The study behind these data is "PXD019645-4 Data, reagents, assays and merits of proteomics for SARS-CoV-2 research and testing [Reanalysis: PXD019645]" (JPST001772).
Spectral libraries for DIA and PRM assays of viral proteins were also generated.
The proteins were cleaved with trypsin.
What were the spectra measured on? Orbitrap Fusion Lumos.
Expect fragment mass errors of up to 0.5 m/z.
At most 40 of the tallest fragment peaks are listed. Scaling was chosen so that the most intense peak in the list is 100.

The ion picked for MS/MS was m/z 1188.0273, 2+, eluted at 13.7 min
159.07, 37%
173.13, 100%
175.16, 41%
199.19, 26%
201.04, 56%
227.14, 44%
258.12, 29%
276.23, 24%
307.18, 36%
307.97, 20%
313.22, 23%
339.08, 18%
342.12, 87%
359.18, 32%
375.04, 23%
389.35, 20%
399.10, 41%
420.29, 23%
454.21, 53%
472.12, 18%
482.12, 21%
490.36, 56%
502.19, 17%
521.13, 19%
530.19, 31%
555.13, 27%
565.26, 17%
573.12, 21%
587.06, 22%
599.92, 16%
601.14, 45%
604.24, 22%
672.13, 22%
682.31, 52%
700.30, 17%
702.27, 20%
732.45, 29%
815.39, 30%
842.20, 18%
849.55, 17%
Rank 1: SLGTPEDGMAVC[+57.0215]M[+15.9949]FMQNTLTR (40%) or SLGTPEDGMAVC[+57.0215]MFM[+15.9949]QNTLTR (35%) or SLGTPEDGM[+15.9949]AVC[+57.0215]MFMQNTLTR (25%)
These differ only in where the modification sits.
Observed mass: 2374.040 Da
Explained peaks (best match):
159.07, 37% = ?
173.13, 100% = a2
175.16, 41% = y1
199.19, 26% = ?
201.04, 56% = b2
227.14, 44% = ?
258.12, 29% = b3
276.23, 24% = y2
307.18, 36% = ?
307.97, 20% = ?
313.22, 23% = ?
339.08, 18% = ?
342.12, 87% = ?
359.18, 32% = b4
375.04, 23% = ?
389.35, 20% = y3
399.10, 41% = ?
420.29, 23% = ?
454.21, 53% = ?
472.12, 18% = ?
482.12, 21% = ?
490.36, 56% = y4
502.19, 17% = ?
521.13, 19% = ?
530.19, 31% = ?
555.13, 27% = ?
565.26, 17% = ?
573.12, 21% = ?
587.06, 22% = ?
599.92, 16% = ?
601.14, 45% = ?
604.24, 22% = y5
672.13, 22% = ?
682.31, 52% = b7-H2O
700.30, 17% = b7
702.27, 20% = ?
732.45, 29% = y6
815.39, 30% = ?
842.20, 18% = ?
849.55, 17% = ?